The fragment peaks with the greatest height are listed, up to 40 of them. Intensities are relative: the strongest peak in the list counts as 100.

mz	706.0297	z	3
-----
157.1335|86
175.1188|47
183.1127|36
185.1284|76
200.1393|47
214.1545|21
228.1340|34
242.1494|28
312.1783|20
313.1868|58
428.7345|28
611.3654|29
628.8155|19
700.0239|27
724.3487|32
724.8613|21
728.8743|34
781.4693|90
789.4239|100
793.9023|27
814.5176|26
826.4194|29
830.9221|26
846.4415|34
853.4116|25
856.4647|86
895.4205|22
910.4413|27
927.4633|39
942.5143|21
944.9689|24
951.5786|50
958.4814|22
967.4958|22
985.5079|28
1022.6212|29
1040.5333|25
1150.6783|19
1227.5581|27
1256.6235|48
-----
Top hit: QVVENVSDFLEPNKDLNR, 90%
Modifications: none
Calculated monoisotopic mass: 2115.0596 Da
Share of listed intensity explained: 26%
Bond coverage: 5 of 17
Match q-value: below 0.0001
Observed mass: 2115.067 Da
Order not fixed by the main ion series: Q1-V2, V3-E4, N5-L10, P12-N17
Annotation: 175.12 -> y1; 200.14 -> a2; 228.13 -> b2; 428.73 -> y7(2+); 700.02 -> parent-18(3+); 830.92 -> y14(2+); 853.41 -> b8-18; 856.46 -> y7; 944.97 -> y16(2+); 967.50 -> y8-18; 985.51 -> y8
Probably mixed in: ALQINPNSEQAGIGLSLVHR, 3+, precursor 706.39. Ions: 185.13 -> b2; 312.18 -> y2; 313.19 -> b3; 611.37 -> y5; 781.47 -> y7; 951.58 -> y9

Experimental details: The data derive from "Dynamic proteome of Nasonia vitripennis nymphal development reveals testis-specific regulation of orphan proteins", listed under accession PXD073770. The sample analysed here came from Nasonia vitripennis. The protease used was trypsin. The mass spectrometer was Q Exactive HF.